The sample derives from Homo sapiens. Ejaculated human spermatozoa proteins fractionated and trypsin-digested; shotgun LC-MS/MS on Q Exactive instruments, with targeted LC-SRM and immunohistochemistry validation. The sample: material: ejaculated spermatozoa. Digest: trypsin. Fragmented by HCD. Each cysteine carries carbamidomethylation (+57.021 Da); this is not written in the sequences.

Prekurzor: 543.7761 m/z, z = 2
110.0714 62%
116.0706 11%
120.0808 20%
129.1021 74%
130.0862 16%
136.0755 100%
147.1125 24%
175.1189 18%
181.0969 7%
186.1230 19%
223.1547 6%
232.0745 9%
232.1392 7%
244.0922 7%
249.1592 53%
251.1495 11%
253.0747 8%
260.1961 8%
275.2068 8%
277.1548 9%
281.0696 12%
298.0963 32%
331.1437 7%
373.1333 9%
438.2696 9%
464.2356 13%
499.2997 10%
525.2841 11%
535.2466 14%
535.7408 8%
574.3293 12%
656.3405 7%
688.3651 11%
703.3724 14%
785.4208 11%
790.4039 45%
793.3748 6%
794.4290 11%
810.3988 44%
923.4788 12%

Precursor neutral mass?
The m/z less the proton mass (1.00728), all multiplied by 2, is 1085.538 Da.

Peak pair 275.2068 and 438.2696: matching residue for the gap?
The gap is 163.0628, which matches tyrosine (Y), residue mass 163.0633.

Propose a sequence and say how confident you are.
YLNEEYKK - confident, 99%

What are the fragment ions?
129.1021: y1-H2O | 130.0862: y1-NH3 | 136.0755: imm(Y) | 147.1125: y1 | 249.1592: a2 | 275.2068: y2 | 277.1548: b2 | 373.1333: int NEE | 438.2696: y3 | 793.3748: y6-NH3 | 810.3988: y6 | 923.4788: y7